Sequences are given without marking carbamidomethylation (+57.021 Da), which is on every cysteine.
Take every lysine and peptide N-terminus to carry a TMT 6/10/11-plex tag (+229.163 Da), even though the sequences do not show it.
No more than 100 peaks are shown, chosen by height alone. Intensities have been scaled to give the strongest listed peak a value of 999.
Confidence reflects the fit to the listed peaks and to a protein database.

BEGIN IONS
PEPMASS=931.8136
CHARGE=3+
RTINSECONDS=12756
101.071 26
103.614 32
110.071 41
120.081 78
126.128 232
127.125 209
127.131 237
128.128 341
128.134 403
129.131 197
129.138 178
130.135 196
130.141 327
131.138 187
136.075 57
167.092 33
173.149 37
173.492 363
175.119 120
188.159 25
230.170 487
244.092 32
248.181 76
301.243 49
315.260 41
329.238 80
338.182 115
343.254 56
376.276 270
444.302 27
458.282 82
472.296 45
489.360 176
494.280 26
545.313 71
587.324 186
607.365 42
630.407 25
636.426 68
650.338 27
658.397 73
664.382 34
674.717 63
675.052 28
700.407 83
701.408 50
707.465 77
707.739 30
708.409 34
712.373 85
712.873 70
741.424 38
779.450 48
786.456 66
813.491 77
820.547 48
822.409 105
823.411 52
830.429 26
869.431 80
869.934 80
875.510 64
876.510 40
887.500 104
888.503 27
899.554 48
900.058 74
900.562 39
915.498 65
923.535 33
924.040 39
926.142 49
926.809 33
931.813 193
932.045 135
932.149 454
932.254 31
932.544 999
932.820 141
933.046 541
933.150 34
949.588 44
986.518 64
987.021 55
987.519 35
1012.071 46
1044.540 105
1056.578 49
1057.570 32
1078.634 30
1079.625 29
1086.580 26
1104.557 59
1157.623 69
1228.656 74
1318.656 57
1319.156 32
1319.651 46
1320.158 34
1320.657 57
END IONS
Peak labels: imm. Q 101.071 | tag reporter 126.128 | tag reporter 127.125 | tag reporter 127.131 | tag reporter 128.128 | tag reporter 128.134 | tag reporter 129.131 | tag reporter 129.138 | tag reporter 130.135 | tag reporter 130.141 | tag reporter 131.138 | imm. Y 136.075 | y1 175.119 | whole tag 230.170 | a1 315.260 | y2 338.182 | b1 343.254 | a2 444.302 | b2 472.296 | b3 587.324 | b4 700.407 | b4 iso1 701.408 | y9^2 712.373 | y9^2 iso1 712.873 | b5 813.491 | y6 822.409 | y6 iso1 823.411 | y12^2 869.431 | y12^2 iso1 869.934 | b6-H2O 923.535 | precursor-NH3^3 926.142 | precursor^3 931.813 | precursor^3 iso1 932.149 | b13^2 986.518 | b13^2 iso1 987.021 | b13^2 iso2 987.519 | b7 1056.578
Best match: LEDLLQDAQDEKDQLNEYR
Probability: 99%
Modifications: only the fixed ones
Chemical formula: C114[13C]8H195N29[15N]2O43
Mass error: -1.6 ppm
Explained intensity: 50%
Cleavages seen: 10 of 18
Precursor neutral mass: 2792.419 Da

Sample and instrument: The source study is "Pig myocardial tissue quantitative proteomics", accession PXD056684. The sample under study is from Sus scrofa domesticus. The peptides result from digestion with trypsin. Which instrument and fragmentation? Orbitrap Fusion and HCD.